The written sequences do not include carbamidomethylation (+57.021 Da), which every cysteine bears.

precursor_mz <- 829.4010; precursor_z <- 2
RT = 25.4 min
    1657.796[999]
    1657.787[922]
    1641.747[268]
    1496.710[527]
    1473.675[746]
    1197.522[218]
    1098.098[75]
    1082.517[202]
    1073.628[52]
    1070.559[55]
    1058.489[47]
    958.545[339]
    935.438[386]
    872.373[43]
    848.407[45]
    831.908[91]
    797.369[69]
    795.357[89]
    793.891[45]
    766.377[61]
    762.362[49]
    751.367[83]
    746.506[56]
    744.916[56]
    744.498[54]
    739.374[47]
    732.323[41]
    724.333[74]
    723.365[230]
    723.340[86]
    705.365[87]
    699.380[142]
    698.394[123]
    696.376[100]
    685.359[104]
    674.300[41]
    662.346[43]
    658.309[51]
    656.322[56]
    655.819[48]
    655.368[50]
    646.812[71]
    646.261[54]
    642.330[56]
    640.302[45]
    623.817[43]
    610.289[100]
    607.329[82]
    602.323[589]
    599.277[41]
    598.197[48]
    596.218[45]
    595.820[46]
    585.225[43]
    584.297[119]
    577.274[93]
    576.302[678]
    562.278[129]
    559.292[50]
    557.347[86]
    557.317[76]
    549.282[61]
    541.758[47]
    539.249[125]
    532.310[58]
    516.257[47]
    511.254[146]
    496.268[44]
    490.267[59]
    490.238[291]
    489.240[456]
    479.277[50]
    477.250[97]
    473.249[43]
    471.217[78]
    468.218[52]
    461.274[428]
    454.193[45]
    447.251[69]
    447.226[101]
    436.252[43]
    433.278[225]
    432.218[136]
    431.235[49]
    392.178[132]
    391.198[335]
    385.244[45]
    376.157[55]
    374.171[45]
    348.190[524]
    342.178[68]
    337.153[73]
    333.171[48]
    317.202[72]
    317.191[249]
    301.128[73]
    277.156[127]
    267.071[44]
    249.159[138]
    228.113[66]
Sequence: ALYIDFWM[+15.9949]LGDAAR - near certain
PTMs: oxidation on M8; Chemical formula: C77H112N18O21S; Intensity explained: 49%; Cleavages seen: 10 of 13; Protein: Alpha-mannosidase (AMS1, P22855); Location: 214-227; Precursor neutral mass: 1656.787 Da; Order not fixed by the main ion series: W7-M8, A12-R14
Assignments:
1657.796  p
1473.675  y12
576.302  b5
602.323  y6
348.190  b3
489.240  y5
461.274  b4
935.438  y8
317.191  y3
723.365  b6
433.278  a4
1197.522  y10
1082.517  y9
432.218  y4
392.178  internal-YID
539.249  internal-YIDF
685.359  y7-CH4SO
705.365  b6-H2O
646.812  y11-H2O 2+
656.322  y11 2+ 13C
468.218  y8 2+
655.819  y11 2+
541.758  y9 2+
596.218  internal-DFWM[+15.9949]
793.891  y13 2+
599.277  y10 2+
732.323  y7-NH3

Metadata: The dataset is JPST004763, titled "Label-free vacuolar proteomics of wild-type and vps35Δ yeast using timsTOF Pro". Sample: Saccharomyces cerevisiae. Recorded for this sample: strain: BY4741; material: isolated vacuoles; genotype: vps35 deletion; time: stationary phase. Digestion: trypsin. Mass spectrometer: timsTOF Pro.